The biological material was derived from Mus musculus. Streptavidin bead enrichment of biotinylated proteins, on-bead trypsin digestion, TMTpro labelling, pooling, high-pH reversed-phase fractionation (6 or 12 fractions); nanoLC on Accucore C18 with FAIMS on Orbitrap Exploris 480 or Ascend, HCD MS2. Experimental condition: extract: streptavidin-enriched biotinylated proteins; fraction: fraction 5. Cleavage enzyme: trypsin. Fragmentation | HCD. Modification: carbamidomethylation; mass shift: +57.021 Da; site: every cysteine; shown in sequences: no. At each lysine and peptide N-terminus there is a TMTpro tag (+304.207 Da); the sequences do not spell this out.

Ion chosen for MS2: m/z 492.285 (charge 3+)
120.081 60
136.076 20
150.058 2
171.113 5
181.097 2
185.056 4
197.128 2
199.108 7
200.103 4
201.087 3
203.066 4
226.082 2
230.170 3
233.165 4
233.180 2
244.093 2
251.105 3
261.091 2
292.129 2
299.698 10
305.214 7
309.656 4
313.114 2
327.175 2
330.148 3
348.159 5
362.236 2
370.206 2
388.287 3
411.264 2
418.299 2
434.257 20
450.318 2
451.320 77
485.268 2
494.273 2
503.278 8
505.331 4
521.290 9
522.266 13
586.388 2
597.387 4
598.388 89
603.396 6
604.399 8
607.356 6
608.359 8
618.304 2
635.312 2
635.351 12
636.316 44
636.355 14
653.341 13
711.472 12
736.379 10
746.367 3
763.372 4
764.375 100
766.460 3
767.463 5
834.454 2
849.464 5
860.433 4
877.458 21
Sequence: ESDQLFK
Probability: 0.99
Modified residues: only the fixed ones; Calculated mass: 1473.8324 Da; Backbone bonds with an ion: 6 of 6; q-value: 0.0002; Species: Mus musculus; Neutral mass: 1473.833 Da; Order not shown by the fragments: none
Assignments: immonium F 120.081 | internal SD-18 185.056 | internal SD 203.066 | internal DQ 244.093 | y2^2 299.698 | intact tag 305.214 | b1 434.257 | y1 451.320 | b2-18 503.278 | b2 521.290 | y2 598.388 | b3-18 618.304 | b3 636.316 | y3 711.472 | a4 736.379 | b4-18 746.367 | b4 764.375 | a5 849.464 | b5-17 860.433 | b5 877.458